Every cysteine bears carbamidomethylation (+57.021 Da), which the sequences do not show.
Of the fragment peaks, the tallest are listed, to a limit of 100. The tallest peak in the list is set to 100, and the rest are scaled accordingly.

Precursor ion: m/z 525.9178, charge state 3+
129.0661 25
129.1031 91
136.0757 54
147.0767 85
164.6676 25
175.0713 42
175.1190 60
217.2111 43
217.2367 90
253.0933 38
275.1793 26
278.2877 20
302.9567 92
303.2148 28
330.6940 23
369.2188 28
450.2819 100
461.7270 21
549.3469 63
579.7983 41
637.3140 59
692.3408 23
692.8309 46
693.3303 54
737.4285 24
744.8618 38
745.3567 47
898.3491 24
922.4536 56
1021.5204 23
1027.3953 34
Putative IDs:
1) SSQDHVDEEVFKR | 99%
Mods: none; Chemical formula: C66H102N20O25; Theoretical neutral mass: 1574.7325 Da; Cleavages seen: 11 of 12; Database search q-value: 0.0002; Order not shown by the fragments: D7-E8
Peak labels: {"a2+": 147.08, "b2+": 175.07, "y1+": 175.12, "int(DH)": 253.09, "y4++": 275.18, "y2+": 303.21, "y5-H2O++": 330.69, "y3+": 450.28, "y7++": 461.73, "y4+": 549.35, "y9++": 579.80, "y10++": 637.31, "y11-H2O++": 692.34, "y11-NH3++": 692.83, "y11-NH3++ M+1": 693.33, "y12++": 744.86, "y12++ M+1": 745.36, "b8+": 898.35, "y7+": 922.45, "y8+": 1021.52, "b9+": 1027.40}

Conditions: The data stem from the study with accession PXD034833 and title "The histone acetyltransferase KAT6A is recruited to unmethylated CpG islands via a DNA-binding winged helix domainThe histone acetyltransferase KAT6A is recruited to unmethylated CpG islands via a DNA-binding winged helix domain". Organism(s): Homo sapiens. Conditions of this sample: strain: HEK293; material: cells; extract: FLAG immunoprecipitation. enzyme=trypsin. Tandem mass spectra were obtained on Q Exactive HF by means of HCD fragmentation.